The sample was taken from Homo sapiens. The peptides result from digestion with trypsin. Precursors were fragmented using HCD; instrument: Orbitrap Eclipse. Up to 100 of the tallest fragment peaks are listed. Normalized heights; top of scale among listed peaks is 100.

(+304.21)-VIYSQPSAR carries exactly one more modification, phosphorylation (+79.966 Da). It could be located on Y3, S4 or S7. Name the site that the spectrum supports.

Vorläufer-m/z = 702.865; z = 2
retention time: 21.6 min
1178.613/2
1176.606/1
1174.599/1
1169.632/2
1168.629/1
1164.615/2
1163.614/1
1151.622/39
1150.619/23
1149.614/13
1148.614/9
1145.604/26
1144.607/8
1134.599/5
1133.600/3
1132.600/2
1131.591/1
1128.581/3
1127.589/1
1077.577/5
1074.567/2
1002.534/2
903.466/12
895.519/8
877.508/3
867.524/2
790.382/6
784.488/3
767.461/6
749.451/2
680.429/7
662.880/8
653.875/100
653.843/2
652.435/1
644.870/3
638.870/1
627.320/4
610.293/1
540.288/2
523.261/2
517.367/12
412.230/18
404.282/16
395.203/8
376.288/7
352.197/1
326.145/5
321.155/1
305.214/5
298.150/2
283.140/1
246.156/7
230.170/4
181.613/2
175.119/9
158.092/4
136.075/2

(+304.21)-VIYSQPS(+79.97)AR, modified at S7. The modification must be on S7, not on S4, to fit b4 at 767.461 and b5 at 895.519. The modification must be on S7, not on Y3, to fit b3 at 680.429, b4 at 767.461 and b5 at 895.519.

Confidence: very strong
Identified fragments: 136.075 imm(Y) | 158.092 y1-NH3 | 175.119 y1 | 246.156 y2 | 305.214 tag ion | 376.288 a1 | 404.282 b1 | 412.230 y4-H3PO4 | 517.367 b2 | 540.288 y5-H3PO4 | 627.320 y6-H3PO4 | 652.435 a3 | 653.875 precursor-H3PO4²⁺ | 680.429 b3 | 749.451 b4-H2O | 767.461 b4 | 790.382 y7-H3PO4 | 867.524 a5 | 877.508 b5-H2O | 895.519 b5 | 903.466 y8-H3PO4